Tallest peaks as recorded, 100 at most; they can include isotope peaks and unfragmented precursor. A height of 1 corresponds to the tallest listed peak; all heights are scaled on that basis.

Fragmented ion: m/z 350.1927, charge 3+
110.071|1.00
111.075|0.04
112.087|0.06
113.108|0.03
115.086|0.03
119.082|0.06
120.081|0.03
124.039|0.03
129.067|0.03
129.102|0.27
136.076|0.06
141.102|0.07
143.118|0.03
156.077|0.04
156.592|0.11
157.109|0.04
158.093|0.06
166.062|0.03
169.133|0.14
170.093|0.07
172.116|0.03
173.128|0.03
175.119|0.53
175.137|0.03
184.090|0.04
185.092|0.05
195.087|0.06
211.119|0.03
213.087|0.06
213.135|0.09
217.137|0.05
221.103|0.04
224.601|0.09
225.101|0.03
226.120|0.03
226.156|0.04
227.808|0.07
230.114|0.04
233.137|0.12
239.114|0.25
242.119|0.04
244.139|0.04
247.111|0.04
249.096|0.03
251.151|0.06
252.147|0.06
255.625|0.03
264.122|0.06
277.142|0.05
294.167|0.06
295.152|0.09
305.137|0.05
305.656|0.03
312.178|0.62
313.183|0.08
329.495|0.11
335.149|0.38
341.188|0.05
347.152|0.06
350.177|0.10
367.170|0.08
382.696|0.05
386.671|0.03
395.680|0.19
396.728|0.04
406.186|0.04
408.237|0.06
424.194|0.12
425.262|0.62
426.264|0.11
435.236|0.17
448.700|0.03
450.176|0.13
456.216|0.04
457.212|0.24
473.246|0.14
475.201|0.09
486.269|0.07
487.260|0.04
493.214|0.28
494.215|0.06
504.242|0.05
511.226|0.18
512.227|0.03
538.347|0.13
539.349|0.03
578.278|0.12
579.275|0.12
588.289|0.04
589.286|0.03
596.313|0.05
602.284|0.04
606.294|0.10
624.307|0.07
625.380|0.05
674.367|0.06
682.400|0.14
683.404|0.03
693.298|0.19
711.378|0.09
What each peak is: 175.119 [y1+ +R], 312.178 [y2+ +H], 156.592 [y2++], 425.262 [y3+ +L], 213.135 [y3++], 538.347 [y4+ +L], 625.380 [y5+ +S], 682.400 [y6+ +G], 239.114 [b2+ +HT], 367.170 [b3+ +Q], 184.090 [b3++], 424.194 [b4+ +G], 511.226 [b5+ +S], 624.307 [b6+ +L], 157.109 [y1-H2O+], 158.093 [y1-NH3+], 294.167 [y2-H2O+], 295.152 [y2-NH3+], 408.237 [y3-NH3+], 396.728 [y7-H2O++], 221.103 [b2-H2O+], 406.186 [b4-H2O+], 493.214 [b5-H2O+], 247.111 [b5-H2O++], 606.294 [b6-H2O+], 211.119 [a2+], 596.313 [a6+], 230.114 [internal TQ], 251.151 [internal LH], 110.071 [Imm-H], 112.087 [Imm-R-NH3], 111.075 [Imm-H 13C], 313.183 [y2+ 13C], 426.264 [y3+ 13C], 494.215 [b5-H2O+ 13C], 512.227 [b5+ 13C], 539.349 [y4+ 13C], 683.404 [y6+ 13C]
Top hit: HTQGSLLHR (0.99)
Molecular formula: C44H73N17O13 | Theoretical neutral mass: 1047.5574 Da | Error: -1.1 ppm | Share of listed intensity explained: 54% | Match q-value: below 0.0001 | From protein: Coronin-7 (Coro7, Q9D2V7) | Protein positions: 472-480 | Observed mass: 1047.556 Da

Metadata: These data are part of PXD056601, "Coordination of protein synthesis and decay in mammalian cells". The specimen is from Mus musculus. FASP digestion (TCEP reduction, iodoacetamide alkylation, trypsin/LysC), C18 StageTip desalting; nanoLC on 50 cm C18 column, 150 min gradient, Orbitrap Exploris 480, data-dependent HCD acquisition, label-free quantification. The protease used was trypsin. MS2 spectra: HCD, acquired on Orbitrap Exploris 480.